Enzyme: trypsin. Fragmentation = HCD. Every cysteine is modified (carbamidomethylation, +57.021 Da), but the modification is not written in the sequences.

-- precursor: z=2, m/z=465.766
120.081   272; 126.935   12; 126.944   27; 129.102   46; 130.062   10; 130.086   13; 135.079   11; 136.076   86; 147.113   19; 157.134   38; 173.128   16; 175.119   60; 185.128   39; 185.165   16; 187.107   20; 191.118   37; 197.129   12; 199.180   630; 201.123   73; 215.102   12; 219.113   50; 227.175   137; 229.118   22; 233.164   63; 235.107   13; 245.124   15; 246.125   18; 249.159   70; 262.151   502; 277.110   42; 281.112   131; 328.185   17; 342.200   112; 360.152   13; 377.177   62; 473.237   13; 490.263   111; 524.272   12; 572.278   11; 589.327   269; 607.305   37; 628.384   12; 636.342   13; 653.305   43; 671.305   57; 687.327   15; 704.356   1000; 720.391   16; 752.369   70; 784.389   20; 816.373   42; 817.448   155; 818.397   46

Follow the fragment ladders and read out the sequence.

Charge 2+ and m/z 465.766 put the neutral mass of the precursor at 929.517 Da.

y ions, from the C-terminus, starting at water plus a proton (19.018):
y1 175.119: +156.101 = R
y2 262.151: +87.032 = S
y3 377.177: +115.026 = D
y4 490.263: +113.086 = L/I
y5 589.327: +99.064 = V
y6 704.356: +115.029 = D
y7 817.448: +113.092 = L/I
What is left from the last y ion to MH+: 113.08 = L/I

Starting from a proton (1.007), the b series reads from the N-terminus:
b2 227.175: +226.168 = possibly L/I + L/I
b3 342.200: +115.025 = D

So the match is IIDVIDSR, and its mass works out to 929.518 Da. Caveat: nothing in these steps tells L from I.

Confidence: very strong, 99%
Annotated peaks: 175.119: y1; 187.107: internal DV-28; 199.180: a2; 201.123: internal ID-28; 215.102: internal DV; 227.175: b2; 229.118: internal ID; 245.124: y2-17; 262.151: y2; 328.185: internal IDV; 342.200: b3; 360.152: y3-17; 377.177: y3; 473.237: y4-17; 490.263: y4; 589.327: y5; 687.327: y6-17; 704.356: y6; 817.448: y7